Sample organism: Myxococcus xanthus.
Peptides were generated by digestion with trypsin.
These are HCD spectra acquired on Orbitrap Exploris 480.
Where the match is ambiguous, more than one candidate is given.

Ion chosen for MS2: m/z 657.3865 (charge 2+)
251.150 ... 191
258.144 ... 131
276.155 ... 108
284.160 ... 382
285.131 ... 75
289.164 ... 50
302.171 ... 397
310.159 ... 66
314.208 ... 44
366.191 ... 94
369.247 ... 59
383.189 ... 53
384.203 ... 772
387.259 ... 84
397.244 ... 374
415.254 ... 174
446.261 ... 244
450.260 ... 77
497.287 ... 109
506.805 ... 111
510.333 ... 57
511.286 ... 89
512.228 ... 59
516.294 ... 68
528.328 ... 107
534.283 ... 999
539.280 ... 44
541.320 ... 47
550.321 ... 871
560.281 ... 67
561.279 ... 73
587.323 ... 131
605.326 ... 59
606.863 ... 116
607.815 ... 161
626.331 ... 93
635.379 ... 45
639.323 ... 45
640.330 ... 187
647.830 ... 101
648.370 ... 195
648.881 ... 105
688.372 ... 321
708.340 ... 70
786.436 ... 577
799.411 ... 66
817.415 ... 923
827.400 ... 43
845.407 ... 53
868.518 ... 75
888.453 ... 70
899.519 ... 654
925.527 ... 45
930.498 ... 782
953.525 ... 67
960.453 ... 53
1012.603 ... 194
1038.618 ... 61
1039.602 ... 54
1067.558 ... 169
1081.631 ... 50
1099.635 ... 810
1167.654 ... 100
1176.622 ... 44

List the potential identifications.
TLSIIKPDGLEK (confidence 99%)

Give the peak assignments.
550.32,y10²⁺
1099.64,y10
899.52,y8
786.44,y7
302.17,b3
284.16,b3-H2O
397.24,b4-H2O
446.26,y4
1012.60,y9
640.33,y6-H2O
415.25,b4
258.14,y2-H2O
606.86,y11²⁺
506.81,y9²⁺
276.16,y2
1167.65,b11
387.26,a4
450.26,y8²⁺
868.52,b8
1038.62,b10
510.33,b5-H2O
383.19,internal PDGL
1081.63,y10-H2O
541.32,y10-H2O²⁺
925.53,b9
314.21,internal LSI
Further peaks fit a co-eluting peptide: VFHIETALNNR (2+), giving y2 289.16, b3 384.20, b4 497.29, y5 587.32, b5 626.33, y6 688.37, y7 817.42, y8 930.50, y9 1067.56